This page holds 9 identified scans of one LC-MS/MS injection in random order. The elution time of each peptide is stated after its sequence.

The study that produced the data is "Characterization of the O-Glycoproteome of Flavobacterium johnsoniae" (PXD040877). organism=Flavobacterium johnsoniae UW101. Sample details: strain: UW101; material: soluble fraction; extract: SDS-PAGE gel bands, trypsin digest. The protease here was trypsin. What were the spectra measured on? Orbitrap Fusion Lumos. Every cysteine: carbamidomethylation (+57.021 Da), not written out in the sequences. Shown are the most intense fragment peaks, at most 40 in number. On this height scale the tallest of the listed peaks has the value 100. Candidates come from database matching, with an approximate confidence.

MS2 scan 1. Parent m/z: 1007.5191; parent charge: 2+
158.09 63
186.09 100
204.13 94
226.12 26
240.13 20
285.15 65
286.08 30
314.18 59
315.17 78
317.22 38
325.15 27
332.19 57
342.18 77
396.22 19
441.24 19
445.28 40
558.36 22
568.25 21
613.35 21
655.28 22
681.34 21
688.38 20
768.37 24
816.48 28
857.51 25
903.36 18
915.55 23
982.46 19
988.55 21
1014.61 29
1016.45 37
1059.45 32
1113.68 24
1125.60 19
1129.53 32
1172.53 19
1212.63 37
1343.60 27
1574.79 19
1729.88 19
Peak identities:
y2 204.13
y3 332.19
y4 445.28
y5 558.36
y8 857.51
y9 988.55
y10 1125.60
y11 1212.63
y16 1729.88
b2 186.09
b3 285.15
b4 342.18
b5 441.24
b13 1343.60
y3-H2O 314.18
y3-NH3 315.17
b4-NH3 325.15
a2 158.09
Leading candidate: NAVGVFDVSHMGEILIQGK - 99%
Eluted at 41.6 min

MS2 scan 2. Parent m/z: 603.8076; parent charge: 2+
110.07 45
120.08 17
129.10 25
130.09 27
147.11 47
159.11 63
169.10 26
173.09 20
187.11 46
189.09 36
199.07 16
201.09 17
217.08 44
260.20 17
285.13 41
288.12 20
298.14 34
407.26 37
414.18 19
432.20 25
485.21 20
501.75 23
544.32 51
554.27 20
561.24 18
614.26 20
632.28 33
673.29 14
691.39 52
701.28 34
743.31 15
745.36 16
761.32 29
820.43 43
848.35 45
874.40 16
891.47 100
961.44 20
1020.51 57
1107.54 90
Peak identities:
y1 147.11
y2 260.20
y3 407.26
y4 544.32
y5 691.39
y6 820.43
y7 891.47
y8 1020.51
y9 1107.54
y9^2 554.27
b2 187.11
y1-H2O 129.10
y1-NH3 130.09
y8-H2O^2 501.75
b2-H2O 169.10
b3-H2O 298.14
a2 159.11
internal EA-CO 173.09
internal SE-CO 189.09
internal SE-H2O 199.07
internal EA 201.09
internal SE 217.08
internal FH 285.13
internal SEA 288.12
internal EFH 414.18
internal FHF 432.20
internal AEFH 485.21
internal EFHF 561.24
imm(H) 110.07
imm(F) 120.08
Leading candidate: VSEAEFHFIK - 99%
Eluted at 29.0 min

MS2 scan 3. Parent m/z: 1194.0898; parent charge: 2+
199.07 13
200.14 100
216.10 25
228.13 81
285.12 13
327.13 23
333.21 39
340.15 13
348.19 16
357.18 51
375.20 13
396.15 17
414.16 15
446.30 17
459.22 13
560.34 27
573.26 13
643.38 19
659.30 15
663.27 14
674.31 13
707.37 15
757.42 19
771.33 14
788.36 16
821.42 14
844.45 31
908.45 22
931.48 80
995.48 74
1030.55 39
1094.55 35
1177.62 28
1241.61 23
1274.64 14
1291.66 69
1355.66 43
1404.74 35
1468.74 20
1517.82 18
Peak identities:
y3 333.21
y4 446.30
y5 560.34
y6 707.37
y7 821.42
y8 908.45
y9 995.48
y10 1094.55
y11 1241.61
y12 1355.66
y13 1468.74
b2 228.13
b3 357.18
b6 659.30
y6-CH4SO 643.38
y7-CH4SO 757.42
y8-CH4SO 844.45
y9-CH4SO 931.48
y10-CH4SO 1030.55
y11-CH4SO 1177.62
y12-CH4SO 1291.66
y13-CH4SO 1404.74
y14-CH4SO 1517.82
b3-NH3 340.15
b7-H2O 788.36
a2 200.14
internal SQ 216.10
internal SFL 348.19
internal INF 375.20
Leading candidate: NIESQSFLINFVSSNM[Oxidation]NLSVK - 99%
Eluted at 43.1 min

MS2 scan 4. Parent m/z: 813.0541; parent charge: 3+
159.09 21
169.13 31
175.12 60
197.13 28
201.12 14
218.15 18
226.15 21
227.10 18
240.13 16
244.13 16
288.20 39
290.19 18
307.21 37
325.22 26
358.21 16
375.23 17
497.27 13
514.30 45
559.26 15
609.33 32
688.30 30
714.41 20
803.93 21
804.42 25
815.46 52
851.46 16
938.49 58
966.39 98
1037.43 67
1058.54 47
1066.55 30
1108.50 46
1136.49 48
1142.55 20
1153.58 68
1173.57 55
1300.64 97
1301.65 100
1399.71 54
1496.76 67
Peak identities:
y1 175.12
y2 288.20
y4 514.30
y6 714.41
y7 815.46
y9 1058.54
y10 1173.57
y11 1301.65
b4 559.26
b5 688.30
b7 966.39
b8 1037.43
b9 1136.49
y4-NH3 497.27
a9 1108.50
internal SI 201.12
internal PE 227.10
internal KD 244.13
imm(W) 159.09
Leading candidate: RDWTEYDAVKDNETSIPEIR - 99%
Eluted at 32.2 min

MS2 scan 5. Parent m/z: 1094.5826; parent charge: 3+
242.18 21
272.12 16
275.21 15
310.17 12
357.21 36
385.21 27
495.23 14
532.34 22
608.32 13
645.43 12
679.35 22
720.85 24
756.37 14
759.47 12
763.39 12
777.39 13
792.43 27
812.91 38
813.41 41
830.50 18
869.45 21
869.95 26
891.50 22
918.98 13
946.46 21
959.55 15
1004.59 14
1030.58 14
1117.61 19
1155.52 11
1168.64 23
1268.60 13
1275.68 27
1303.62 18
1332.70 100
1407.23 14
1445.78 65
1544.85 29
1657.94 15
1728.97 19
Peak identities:
y2 275.21
y5 532.34
y6 645.43
y7 759.47
y8 830.50
y9 959.55
y10 1030.58
y11 1117.61
y13 1275.68
y14 1332.70
y15 1445.78
y16 1544.85
y17 1657.94
y18 1728.97
y23^2 1168.64
b2 242.18
b3 357.21
b9 946.46
b12 1303.62
b13^2 720.85
b14^2 777.39
b15^2 812.91
b16^2 869.45
b17^2 918.98
b8-NH3^2 385.21
internal AEA 272.12
internal PPYH 495.23
internal PPYHL 608.32
internal PPYHLA 679.35
b15^2 isotope 813.41
b16^2 isotope 869.95
Leading candidate: IKDLGTSACPPYHLALVIGGTSAEANLSAVKK - 99%
Eluted at 34.7 min

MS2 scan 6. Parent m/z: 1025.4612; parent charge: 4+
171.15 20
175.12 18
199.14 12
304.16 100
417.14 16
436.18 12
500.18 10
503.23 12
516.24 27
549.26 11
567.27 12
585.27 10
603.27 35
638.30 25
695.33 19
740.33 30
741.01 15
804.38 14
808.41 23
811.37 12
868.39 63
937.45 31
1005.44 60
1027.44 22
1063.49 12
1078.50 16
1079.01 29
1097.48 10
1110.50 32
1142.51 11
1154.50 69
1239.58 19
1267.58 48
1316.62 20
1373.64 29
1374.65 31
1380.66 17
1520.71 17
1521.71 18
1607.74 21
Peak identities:
y1 175.12
y2 304.16
y4 516.24
y5 603.27
y6 740.33
y7 811.37
y8 868.39
y9 1005.44
y9^2 503.23
y12 1316.62
y13 1373.64
y14 1520.71
y15 1607.74
y15^2 804.38
y21^2 1142.51
b2 199.14
b5 567.27
b6 638.30
b7 695.33
b8 808.41
b9 937.45
b10 1097.48
b11 1154.50
b12 1267.58
b13 1380.66
y5-H2O 585.27
y21-CH4SO^2 1110.50
a2 171.15
a12 1239.58
internal PGM[Oxidation]D 417.14
internal GTNY 436.18
y13 isotope 1374.65
y14 isotope 1521.71
Leading candidate: VVACHAGLECGILGTNYPGM[Oxidation]DM[Oxidation]ISFGPTIHGAHSPDER - 99%
Eluted at 33.9 min

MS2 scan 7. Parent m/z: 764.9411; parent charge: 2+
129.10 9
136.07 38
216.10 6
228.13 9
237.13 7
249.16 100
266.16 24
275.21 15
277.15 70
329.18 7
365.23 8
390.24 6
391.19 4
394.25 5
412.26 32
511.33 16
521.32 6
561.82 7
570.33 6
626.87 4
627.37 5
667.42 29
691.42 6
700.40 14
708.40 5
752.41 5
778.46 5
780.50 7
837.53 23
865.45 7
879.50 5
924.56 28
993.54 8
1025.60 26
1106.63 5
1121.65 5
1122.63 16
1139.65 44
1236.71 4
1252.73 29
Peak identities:
y2 275.21
y3 412.26
y4 511.33
y6 667.42
y7 780.50
y8 837.53
y9 924.56
y10 1025.60
y11 1139.65
y11^2 570.33
y12 1252.73
y12^2 626.87
y13^2 708.40
b2 277.15
b3 390.24
y1-H2O 129.10
y3-H2O 394.25
y11-H2O 1121.65
y11-NH3 1122.63
y11-NH3^2 561.82
a2 249.16
internal NT 216.10
internal IN 228.13
internal VH 237.13
internal HK 266.16
internal INT 329.18
internal VHK 365.23
internal YIN 391.19
imm(Y) 136.07
y12^2 isotope 627.37
Leading candidate: IYINTSGIGVVHKK - 99%
Eluted at 26.1 min

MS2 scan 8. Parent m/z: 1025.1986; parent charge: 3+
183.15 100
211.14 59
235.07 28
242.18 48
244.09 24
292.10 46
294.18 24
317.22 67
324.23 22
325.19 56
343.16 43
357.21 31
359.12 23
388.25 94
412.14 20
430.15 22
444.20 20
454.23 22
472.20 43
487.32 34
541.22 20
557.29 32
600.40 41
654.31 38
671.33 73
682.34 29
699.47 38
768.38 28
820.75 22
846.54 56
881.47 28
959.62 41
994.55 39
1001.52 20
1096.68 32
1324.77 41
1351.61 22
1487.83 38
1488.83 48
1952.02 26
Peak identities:
y3 317.22
y4 388.25
y5 487.32
y6 600.40
y7 699.47
y8 846.54
y9 959.62
y10 1096.68
y13 1324.77
y14 1487.83
b2 242.18
b3 357.21
b5 557.29
b6 671.33
b7 768.38
b8 881.47
b9 994.55
b6-NH3 654.31
internal PI-CO 183.15
internal PI 211.14
internal EN 244.09
internal PIL 324.23
internal NPI 325.19
internal EGGD 359.12
internal DAEN 430.15
internal KDAE 444.20
internal ENPI 454.23
y14 isotope 1488.83
Leading candidate: IKDAENPILEGGDAYYGGNHLFVLVAGLK - 99%
Eluted at 41.1 min

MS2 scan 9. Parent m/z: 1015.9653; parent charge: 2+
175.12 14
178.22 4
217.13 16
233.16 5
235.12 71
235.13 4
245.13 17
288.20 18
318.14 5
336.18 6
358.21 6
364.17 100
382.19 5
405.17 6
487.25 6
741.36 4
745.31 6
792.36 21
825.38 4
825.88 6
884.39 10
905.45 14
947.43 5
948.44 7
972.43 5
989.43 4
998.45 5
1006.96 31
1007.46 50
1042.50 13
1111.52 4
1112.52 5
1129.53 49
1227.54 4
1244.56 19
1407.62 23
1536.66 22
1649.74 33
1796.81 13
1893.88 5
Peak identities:
y1 175.12
y2 288.20
y6 792.36
y7 905.45
y8 1042.50
y9 1129.53
y10 1244.56
y11 1407.62
y12 1536.66
y13 1649.74
y13^2 825.38
y14 1796.81
y15 1893.88
y15^2 947.43
b2 235.12
b3 382.19
b8 989.43
y9-H2O 1111.52
y9-NH3 1112.52
y10-NH3 1227.54
b3-H2O 364.17
b7-H2O 884.39
precursor-H2O^2 1006.96
precursor-NH3^2 1007.46
internal PF-CO 217.13
internal PF 245.13
internal PFL 358.21
internal PFLE 487.25
y13^2 isotope 825.88
Leading candidate: HPFLEYDSHINCTELR - 99%
Eluted at 29.4 min